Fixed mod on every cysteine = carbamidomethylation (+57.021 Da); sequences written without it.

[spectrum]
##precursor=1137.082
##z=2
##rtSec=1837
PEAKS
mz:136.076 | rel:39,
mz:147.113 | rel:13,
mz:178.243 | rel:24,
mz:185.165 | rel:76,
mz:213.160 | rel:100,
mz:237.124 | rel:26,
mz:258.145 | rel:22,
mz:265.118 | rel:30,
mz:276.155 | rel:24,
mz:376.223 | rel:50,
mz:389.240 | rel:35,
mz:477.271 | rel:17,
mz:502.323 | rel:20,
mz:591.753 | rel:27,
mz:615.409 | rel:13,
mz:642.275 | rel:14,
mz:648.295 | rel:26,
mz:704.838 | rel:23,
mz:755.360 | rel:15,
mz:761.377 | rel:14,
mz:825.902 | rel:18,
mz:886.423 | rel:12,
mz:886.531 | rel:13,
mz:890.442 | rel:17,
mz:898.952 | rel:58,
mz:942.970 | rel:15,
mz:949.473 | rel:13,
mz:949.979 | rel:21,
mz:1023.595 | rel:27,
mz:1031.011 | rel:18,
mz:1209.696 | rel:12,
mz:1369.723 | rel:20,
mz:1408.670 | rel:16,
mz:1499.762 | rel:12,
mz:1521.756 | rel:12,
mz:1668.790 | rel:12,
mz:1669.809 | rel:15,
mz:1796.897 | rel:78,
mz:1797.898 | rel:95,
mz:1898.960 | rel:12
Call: VIYTPNSECSVHRDIIIEK
Probability correct: 99%
Modifications: only the fixed ones
Molecular formula: C99H161N27O32S
Bond coverage: 12 of 18
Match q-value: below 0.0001
Observed mass: 2272.149 Da
Fragment annotation: y1 147.113, y2 276.155, y3 389.240, y4 502.323, y5 615.409, y7 886.531, y8 1023.595, y10 1209.696, y11 1369.723, y15 1796.897, y15++ 898.952, y16++ 949.473, y17++ 1031.011, b2 213.160, b3 376.223, b4 477.271, b15++ 886.423, b16++ 942.970, y2-H2O 258.145, y15-NH3++ 890.442, a2 185.165, internal YT-CO 237.124, internal YT 265.118, immonium Y 136.076, y16++ isotope 949.979, y15 isotope 1797.898

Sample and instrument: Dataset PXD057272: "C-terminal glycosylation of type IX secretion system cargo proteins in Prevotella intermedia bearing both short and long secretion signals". The sample was obtained from Prevotella intermedia ATCC 25611 = DSM 20706. Experimental condition: strain: ATCC 25611; medium: brain-heart infusion and tryptic soy broth with hemin, vitamin K and cysteine; time: 24 h growth. enzyme=trypsin. Acquired on Orbitrap Fusion Lumos.